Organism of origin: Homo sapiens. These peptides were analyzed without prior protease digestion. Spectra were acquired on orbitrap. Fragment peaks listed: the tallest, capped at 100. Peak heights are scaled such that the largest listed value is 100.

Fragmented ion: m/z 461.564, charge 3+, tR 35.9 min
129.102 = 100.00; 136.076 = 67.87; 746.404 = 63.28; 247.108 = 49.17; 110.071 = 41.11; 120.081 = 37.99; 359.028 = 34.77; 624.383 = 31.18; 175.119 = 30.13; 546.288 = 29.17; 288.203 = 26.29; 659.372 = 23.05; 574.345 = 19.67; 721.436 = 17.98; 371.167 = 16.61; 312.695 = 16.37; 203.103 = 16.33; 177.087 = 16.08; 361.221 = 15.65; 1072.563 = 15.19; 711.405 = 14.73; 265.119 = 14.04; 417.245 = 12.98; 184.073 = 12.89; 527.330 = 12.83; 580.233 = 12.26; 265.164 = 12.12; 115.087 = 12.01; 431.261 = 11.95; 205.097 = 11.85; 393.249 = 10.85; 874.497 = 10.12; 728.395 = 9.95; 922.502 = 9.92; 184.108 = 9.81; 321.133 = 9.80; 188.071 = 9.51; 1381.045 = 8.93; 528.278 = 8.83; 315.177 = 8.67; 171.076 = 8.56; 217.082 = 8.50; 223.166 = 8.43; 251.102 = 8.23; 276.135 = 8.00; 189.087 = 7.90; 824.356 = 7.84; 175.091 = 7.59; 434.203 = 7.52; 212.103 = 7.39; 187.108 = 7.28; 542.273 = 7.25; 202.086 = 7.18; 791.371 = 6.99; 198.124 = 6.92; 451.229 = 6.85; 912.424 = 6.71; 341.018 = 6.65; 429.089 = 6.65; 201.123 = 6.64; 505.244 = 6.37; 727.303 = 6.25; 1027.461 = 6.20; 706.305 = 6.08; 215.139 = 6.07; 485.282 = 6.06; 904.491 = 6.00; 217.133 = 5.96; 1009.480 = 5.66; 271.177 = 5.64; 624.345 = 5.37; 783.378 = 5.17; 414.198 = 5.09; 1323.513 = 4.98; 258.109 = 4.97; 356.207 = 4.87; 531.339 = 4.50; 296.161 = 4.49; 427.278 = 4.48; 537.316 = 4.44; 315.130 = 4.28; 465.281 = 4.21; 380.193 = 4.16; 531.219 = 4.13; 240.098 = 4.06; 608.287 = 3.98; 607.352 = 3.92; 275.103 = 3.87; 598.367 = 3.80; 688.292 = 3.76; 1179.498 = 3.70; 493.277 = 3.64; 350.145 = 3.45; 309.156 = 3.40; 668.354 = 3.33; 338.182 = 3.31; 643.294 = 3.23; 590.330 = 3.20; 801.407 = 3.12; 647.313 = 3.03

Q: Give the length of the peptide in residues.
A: 11 residues in total.

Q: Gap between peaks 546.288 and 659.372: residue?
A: Taking the difference yields 113.084, in agreement with leucine or isoleucine (L/I), residue mass 113.084.

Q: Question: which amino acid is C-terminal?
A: R (arginine).

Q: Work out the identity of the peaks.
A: 175.119 y1 +R, 288.203 y2 +L, 417.245 y3 +E, 546.288 y4 +E, 659.372 y5 +L, 746.404 y6 +S, 874.497 y7 +K, 271.177 y2-17, 528.278 y4-18, 728.395 y6-18, 1072.563 y9-18, 275.103 b2-18, 706.305 b6-18, 265.119 a2, 136.076 Y immonium

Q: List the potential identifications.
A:
  EYESKSLEELR (very strong, 99%)
Likely co-fragmented peptide: KVFPEDMAKYR, 3+, precursor 461.91. Ions: 338.182 y2, 537.316 y4, 668.354 y5, 783.378 y6, 912.424 y7, 1009.480 y8